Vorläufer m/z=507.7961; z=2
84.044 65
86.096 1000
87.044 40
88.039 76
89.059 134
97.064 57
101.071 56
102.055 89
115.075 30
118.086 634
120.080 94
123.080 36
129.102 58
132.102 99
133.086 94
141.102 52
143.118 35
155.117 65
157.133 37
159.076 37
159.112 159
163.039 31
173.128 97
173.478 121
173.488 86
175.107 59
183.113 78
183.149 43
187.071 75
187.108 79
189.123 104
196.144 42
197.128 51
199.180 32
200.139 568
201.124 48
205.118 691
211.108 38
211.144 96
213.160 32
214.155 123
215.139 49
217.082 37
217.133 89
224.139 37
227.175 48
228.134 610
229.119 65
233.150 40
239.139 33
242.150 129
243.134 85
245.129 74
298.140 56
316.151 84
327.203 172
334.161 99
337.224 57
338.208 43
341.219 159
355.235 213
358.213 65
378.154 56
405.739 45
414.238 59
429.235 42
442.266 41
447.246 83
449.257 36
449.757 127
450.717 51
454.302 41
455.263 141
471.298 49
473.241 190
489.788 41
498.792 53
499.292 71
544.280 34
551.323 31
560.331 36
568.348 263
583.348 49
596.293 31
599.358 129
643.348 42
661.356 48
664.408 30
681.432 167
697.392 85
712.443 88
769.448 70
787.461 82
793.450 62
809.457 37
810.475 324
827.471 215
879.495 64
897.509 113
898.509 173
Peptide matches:
#1 NIVQILESV [99%]
Calculated mass: 1013.5757 Da
Precursor mass error: +1.9 ppm
Share of listed intensity explained: 57%
Source protein: Myb/SANT-like DNA-binding domain-containing protein 2 (MSANTD2, Q6P1R3)
Species: Homo sapiens
Order not fixed by the main ion series: N1-I2
Ions assigned:
m/z 84.044: immonium E-H2O
m/z 86.096: immonium L/I
m/z 101.071: immonium Q
m/z 102.055: immonium E
m/z 118.086: y1
m/z 187.108: y2-H2O
m/z 199.180: internal IL-CO
m/z 200.139: a2
m/z 205.118: y2
m/z 211.108: b2-NH3
m/z 213.160: internal IV
m/z 215.139: internal LE-CO
m/z 217.082: internal ES
m/z 227.175: internal IL
m/z 228.134: b2
m/z 243.134: internal LE
m/z 316.151: y3-H2O
m/z 327.203: b3
m/z 334.161: y3
m/z 341.219: internal IVQ
m/z 429.235: y4-H2O
m/z 447.246: y4
m/z 454.302: internal IVQI
m/z 455.263: b4
m/z 498.792: precursor-H2O²⁺
m/z 551.323: b5-NH3
m/z 560.331: y5
m/z 568.348: b5
m/z 664.408: b6-NH3
m/z 681.432: b6
m/z 769.448: y7-H2O
m/z 787.461: y7
m/z 793.450: b7-NH3
m/z 810.475: b7
m/z 879.495: b8-H2O
m/z 897.509: b8
Probable co-eluting peptide: QLIPFIDAV, 2+, precursor 508.30. Ions: y2 189.123, b2 242.150, b3 355.235, b5 599.358, y6 661.356, b6 712.443, b7 827.471, b8 898.509

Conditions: The sample material stems from Homo sapiens. The sample: run type: fraction series; strain: SK-N-MC expressing HLA-A*02:01; material: cells; health: Ewing sarcoma; treatment: interferon gamma; dose: 100 IU/mL; time: 24 h; extract: HLA class I peptides (bb7.2 immunoprecipitation); fraction: 10. Sample preparation did not include digestion with a protease. Which instrument and fragmentation? Orbitrap Fusion and HCD.